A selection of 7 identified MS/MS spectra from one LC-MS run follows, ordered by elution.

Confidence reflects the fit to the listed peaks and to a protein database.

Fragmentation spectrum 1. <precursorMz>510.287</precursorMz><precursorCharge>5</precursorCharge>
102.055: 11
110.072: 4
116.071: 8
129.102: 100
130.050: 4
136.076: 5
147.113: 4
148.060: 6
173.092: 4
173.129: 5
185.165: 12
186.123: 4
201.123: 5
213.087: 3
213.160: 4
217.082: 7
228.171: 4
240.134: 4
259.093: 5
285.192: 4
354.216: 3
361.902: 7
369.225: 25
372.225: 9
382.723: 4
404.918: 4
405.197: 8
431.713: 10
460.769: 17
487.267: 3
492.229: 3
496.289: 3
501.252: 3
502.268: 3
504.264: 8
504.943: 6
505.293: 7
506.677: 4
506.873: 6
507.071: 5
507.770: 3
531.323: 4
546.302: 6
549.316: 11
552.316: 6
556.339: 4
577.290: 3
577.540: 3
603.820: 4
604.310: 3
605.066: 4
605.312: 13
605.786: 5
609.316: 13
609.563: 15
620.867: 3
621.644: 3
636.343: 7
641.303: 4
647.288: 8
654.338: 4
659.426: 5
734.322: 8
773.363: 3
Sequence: LVKKEGGKATVETDTGKTVTVKEE, probable
Interpreted peaks:
m/z 148.06: y1
m/z 405.20: y3
m/z 504.26: y4
m/z 605.31: y5
m/z 546.30: y10^2+
m/z 603.82: y11^2+
m/z 654.34: y12^2+
m/z 213.16: b2
m/z 556.34: b11^2+
m/z 620.87: b12^2+
m/z 130.05: y1-18
m/z 259.09: y2-18
m/z 487.27: y9-17^2+
m/z 185.17: a2
m/z 506.68: prec-18^5+
m/z 506.87: prec-17^5+
m/z 102.06: immonium E
m/z 507.07: prec-17^5+ M+1

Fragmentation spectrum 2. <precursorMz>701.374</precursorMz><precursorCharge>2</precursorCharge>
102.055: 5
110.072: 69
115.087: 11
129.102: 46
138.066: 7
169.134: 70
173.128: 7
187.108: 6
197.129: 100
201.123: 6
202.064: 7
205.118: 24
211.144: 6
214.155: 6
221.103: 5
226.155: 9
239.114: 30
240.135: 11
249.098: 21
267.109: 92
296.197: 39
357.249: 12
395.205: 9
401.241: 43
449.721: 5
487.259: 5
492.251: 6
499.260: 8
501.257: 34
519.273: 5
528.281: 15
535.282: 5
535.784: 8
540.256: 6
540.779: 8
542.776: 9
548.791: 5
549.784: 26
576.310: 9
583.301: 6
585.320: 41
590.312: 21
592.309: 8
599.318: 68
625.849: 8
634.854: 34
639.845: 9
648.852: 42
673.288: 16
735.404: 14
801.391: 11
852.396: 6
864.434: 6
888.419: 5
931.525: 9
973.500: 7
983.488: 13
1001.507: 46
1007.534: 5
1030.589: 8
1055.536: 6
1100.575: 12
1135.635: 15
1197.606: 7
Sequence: HEKYDKSLPVVS, secure
Interpreted peaks:
m/z 205.12: y2
m/z 401.24: y4
m/z 1007.53: y9
m/z 1135.64: y10
m/z 267.11: b2
m/z 395.21: b3
m/z 673.29: b5
m/z 801.39: b6
m/z 888.42: b7
m/z 1001.51: b8
m/z 501.26: b8^2+
m/z 549.78: b9^2+
m/z 599.32: b10^2+
m/z 648.85: b11^2+
m/z 187.11: y2-18
m/z 249.10: b2-18
m/z 540.26: b4-18
m/z 983.49: b8-18
m/z 492.25: b8-18^2+
m/z 540.78: b9-18^2+
m/z 590.31: b10-18^2+
m/z 639.85: b11-18^2+
m/z 239.11: a2
m/z 169.13: internal-PV-28
m/z 173.13: internal-SL-28
m/z 197.13: internal-PV
m/z 201.12: internal-SL
m/z 211.14: internal-LP
m/z 296.20: internal-PVV
m/z 102.06: immonium E
m/z 110.07: immonium H

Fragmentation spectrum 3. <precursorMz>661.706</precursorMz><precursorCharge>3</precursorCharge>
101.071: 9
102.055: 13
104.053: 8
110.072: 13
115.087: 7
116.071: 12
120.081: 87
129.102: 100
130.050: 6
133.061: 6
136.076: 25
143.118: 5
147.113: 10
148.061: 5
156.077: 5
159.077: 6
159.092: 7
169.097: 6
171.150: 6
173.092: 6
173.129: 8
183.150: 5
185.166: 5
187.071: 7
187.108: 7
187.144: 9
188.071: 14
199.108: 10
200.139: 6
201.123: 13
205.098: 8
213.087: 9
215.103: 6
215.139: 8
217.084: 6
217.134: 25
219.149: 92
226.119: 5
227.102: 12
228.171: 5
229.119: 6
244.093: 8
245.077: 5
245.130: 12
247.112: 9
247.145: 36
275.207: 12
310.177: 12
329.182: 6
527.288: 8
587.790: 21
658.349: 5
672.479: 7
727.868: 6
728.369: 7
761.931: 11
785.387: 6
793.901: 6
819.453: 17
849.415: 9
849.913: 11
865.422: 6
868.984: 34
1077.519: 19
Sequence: FVVDADEMYLKGKLVKK, probable
Interpreted peaks:
m/z 147.11: y1
m/z 275.21: y2
m/z 672.48: y6
m/z 761.93: y13^2+
m/z 819.45: y14^2+
m/z 868.98: y15^2+
m/z 247.15: b2
m/z 129.10: y1-18
m/z 219.15: a2
m/z 102.06: immonium E
m/z 104.05: immonium M
m/z 120.08: immonium F
m/z 136.08: immonium Y

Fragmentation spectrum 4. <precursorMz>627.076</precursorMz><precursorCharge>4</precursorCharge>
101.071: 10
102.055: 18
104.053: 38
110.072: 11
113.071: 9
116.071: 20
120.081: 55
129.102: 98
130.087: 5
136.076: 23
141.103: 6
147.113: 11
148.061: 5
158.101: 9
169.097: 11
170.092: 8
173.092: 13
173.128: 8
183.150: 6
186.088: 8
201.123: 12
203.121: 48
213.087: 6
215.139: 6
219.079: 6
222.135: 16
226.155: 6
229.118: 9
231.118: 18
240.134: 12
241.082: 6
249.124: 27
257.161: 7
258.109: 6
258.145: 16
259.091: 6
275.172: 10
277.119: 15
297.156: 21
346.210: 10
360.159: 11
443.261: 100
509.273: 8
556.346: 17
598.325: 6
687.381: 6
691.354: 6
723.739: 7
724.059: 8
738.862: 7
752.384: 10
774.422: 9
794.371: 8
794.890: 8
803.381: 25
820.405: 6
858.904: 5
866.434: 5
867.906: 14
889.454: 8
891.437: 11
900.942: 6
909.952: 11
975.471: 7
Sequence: MVEMEKKLEKGEAIDSMIPAQK, secure
Interpreted peaks:
m/z 147.11: y1
m/z 275.17: y2
m/z 346.21: y3
m/z 443.26: y4
m/z 222.14: y4^2+
m/z 556.35: y5
m/z 687.38: y6
m/z 774.42: y7
m/z 889.45: y8
m/z 231.12: b2
m/z 360.16: b3
m/z 752.38: b13^2+
m/z 866.43: b15^2+
m/z 909.95: b16^2+
m/z 975.47: b17^2+
m/z 129.10: y1-18
m/z 130.09: y1-17
m/z 257.16: y2-18
m/z 258.15: y2-17
m/z 900.94: b16-18^2+
m/z 203.12: a2
m/z 258.11: internal-GEA
m/z 297.16: internal-PAQ
m/z 101.07: immonium Q
m/z 102.06: immonium E
m/z 104.05: immonium M

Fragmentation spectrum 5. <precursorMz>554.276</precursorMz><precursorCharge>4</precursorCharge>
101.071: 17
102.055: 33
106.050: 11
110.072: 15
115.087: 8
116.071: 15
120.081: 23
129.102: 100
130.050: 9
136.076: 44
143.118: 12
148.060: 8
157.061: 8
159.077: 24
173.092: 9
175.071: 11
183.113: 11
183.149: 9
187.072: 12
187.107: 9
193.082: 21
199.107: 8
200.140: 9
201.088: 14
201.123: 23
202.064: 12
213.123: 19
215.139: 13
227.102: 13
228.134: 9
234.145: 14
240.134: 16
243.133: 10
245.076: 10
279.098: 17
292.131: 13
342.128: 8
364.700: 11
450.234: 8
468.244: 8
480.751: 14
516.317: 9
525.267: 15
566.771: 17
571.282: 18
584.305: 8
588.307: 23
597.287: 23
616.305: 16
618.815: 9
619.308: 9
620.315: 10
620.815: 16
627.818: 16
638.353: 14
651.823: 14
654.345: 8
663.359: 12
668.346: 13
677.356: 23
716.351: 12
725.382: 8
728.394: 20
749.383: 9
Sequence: EVKEEPAEAVGDWRKNIED, probable
Interpreted peaks:
m/z 480.75: y7^2+
m/z 566.77: y9^2+
m/z 616.31: y10^2+
m/z 651.82: y11^2+
m/z 716.35: y12^2+
m/z 245.08: y2-18
m/z 468.24: b4-18
m/z 597.29: b5-18
m/z 102.06: a1
m/z 201.12: a2

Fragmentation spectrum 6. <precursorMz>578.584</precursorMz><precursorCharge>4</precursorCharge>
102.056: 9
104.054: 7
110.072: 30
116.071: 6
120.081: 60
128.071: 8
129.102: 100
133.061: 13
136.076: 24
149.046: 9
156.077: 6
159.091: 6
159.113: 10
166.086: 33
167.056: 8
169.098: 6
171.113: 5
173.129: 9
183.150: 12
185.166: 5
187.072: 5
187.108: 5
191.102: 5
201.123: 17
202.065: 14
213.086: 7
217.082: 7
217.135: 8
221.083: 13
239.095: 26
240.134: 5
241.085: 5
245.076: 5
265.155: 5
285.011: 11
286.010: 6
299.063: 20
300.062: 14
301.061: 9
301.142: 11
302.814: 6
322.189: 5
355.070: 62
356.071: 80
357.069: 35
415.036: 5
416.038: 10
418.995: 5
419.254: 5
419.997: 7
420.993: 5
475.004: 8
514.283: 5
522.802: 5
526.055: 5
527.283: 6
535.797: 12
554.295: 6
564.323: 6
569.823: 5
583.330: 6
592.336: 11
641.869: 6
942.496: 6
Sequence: KGEVKVEGDKLVIDGHKITVF, probable
Interpreted peaks:
m/z 166.09: y1
m/z 265.16: y2
m/z 942.50: b9
m/z 535.80: b10^2+
m/z 592.34: b11^2+
m/z 641.87: b12^2+
m/z 169.10: b2-17
m/z 527.28: b10-17^2+
m/z 583.33: b11-18^2+
m/z 102.06: immonium E
m/z 110.07: immonium H
m/z 120.08: immonium F

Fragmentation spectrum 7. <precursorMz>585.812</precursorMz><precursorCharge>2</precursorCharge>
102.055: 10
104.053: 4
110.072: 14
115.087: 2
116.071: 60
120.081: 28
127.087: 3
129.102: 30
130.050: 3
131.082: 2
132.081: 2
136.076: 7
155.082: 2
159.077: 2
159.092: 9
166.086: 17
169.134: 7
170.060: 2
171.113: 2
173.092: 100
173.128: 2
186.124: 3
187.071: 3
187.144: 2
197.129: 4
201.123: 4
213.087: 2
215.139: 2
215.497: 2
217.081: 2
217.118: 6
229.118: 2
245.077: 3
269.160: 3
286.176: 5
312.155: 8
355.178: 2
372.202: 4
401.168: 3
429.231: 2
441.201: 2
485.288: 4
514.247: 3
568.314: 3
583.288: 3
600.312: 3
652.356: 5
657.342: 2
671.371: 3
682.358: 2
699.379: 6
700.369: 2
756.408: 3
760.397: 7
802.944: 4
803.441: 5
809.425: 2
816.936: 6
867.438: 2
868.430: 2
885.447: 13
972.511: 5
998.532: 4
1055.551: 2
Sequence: WGKIDVGEIGP, secure
Interpreted peaks:
m/z 116.07: y1
m/z 173.09: y2
m/z 286.18: y3
m/z 372.20: b3
m/z 485.29: b4
m/z 600.31: b5
m/z 699.38: b6
m/z 756.41: b7
m/z 885.45: b8
m/z 998.53: b9
m/z 1055.55: b10
m/z 155.08: y2-18
m/z 355.18: b3-17
m/z 583.29: b5-17
m/z 682.36: b6-17
m/z 867.44: b8-18
m/z 868.43: b8-17
m/z 159.08: internal-GE-28
m/z 171.11: internal-IG
m/z 186.12: internal-GK
m/z 187.07: internal-GE
m/z 201.12: internal-ID-28
m/z 229.12: internal-ID
m/z 401.17: internal-DVGE
m/z 102.06: immonium E
m/z 159.09: immonium W

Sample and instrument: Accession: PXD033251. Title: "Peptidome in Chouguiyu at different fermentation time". organism=Siniperca chuatsi. Fish homogenised in 0.01 M HCl, ethanol precipitation of protein, desalting, lyophilisation, Oasis HLB and MCX cleanup; Easy-nLC 1200 C18 90 min gradient, Q Exactive HF-X positive mode, m/z 350-1500, data-dependent top-20 MS/MS. Recorded for this sample: material: fermented fish (Chouguiyu); treatment: spontaneous fermentation; time: 8 days fermentation; extract: peptide extract (0.01 M HCl, ethanol deproteinised). The analysis was done without digesting the sample with a protease. Fragmented using HCD.